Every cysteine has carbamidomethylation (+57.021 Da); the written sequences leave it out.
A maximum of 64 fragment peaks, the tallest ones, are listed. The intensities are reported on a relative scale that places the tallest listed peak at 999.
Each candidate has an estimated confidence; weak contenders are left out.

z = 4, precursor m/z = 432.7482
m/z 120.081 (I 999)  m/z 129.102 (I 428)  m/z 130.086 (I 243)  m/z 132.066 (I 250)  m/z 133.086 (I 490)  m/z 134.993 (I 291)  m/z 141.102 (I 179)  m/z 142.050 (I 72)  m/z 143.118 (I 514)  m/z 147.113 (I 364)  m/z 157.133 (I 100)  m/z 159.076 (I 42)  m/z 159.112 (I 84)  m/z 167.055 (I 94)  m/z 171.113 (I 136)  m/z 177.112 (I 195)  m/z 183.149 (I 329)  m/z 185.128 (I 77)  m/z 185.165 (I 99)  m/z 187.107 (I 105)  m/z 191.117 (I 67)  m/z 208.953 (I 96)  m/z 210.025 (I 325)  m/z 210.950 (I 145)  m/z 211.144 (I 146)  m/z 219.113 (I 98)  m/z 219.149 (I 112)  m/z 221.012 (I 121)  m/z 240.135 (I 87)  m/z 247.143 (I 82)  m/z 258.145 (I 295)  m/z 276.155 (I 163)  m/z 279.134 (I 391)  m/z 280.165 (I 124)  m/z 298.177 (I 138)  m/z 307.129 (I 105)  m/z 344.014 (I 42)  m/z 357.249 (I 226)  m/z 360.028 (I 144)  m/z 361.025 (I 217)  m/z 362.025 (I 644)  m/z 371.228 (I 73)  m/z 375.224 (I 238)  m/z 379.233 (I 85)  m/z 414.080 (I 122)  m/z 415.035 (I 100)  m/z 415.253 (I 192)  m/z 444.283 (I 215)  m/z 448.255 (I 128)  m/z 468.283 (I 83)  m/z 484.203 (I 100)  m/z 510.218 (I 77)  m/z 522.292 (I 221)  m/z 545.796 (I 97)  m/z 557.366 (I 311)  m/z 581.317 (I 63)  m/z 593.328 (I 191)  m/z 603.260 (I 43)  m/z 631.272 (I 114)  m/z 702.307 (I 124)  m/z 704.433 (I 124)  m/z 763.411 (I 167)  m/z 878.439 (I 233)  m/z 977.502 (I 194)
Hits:
#1 AVPLSVALVDYHSTKK, almost certain, 99%
Elemental formula: C79H130N20O23
Monoisotopic mass: 1726.9618 Da
Backbone bonds with an ion: 8 of 15
From protein: Growth arrest-specific protein 6 (GAS6, Q14393)
Species: Homo sapiens
Fragment matches: y1 (147.11), y6 (763.41), y7 (878.44), y8 (977.50), y9++ (545.80), y10++ (581.32), b2 (171.11), b5 (468.28), y1-H2O (129.10), y1-NH3 (130.09), a2 (143.12)

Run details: The sample is from Homo sapiens. Recorded for this sample: material: cerebrospinal fluid. Digest: trypsin. The experiment used Q Exactive as its mass spectrometer. Processing: isotope clusters collapsed and converted to charge 1; other peaks left as measured.